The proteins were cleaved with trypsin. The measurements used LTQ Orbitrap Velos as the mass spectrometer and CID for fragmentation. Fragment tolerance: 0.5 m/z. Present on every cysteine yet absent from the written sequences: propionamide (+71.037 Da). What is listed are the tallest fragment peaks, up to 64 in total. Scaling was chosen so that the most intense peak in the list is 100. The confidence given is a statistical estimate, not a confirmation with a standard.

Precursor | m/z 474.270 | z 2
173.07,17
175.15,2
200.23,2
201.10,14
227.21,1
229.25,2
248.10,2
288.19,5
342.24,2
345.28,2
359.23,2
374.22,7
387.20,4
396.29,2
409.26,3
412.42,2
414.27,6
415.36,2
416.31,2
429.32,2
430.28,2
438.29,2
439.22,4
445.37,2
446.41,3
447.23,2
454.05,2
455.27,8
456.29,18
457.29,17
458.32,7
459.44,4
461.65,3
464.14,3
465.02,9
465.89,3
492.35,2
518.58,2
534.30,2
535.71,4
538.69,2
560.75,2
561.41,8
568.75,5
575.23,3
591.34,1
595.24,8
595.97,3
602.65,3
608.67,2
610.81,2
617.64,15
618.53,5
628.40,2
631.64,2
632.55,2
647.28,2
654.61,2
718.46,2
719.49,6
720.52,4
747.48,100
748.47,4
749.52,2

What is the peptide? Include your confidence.
TVWFGPLK
Estimated confidence: good

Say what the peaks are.
173.07 [a2]; 201.10 [b2]; 359.23 [a3]; 374.22 [y6^2]; 387.20 [b3]; 414.27 [y4]; 415.36 [y4 M+1]; 465.02 [prec-H2O^2]; 534.30 [b4]; 561.41 [y5]; 747.48 [y6]; 748.47 [y6 M+1]

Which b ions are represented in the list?
b2, b3 and b4.

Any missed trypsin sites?
No missed sites.

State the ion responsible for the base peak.
mz=747.48; ion=y6; description=the last 6 residues (WFGPLK), charge 1+

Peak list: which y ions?
y4, y5 and y6.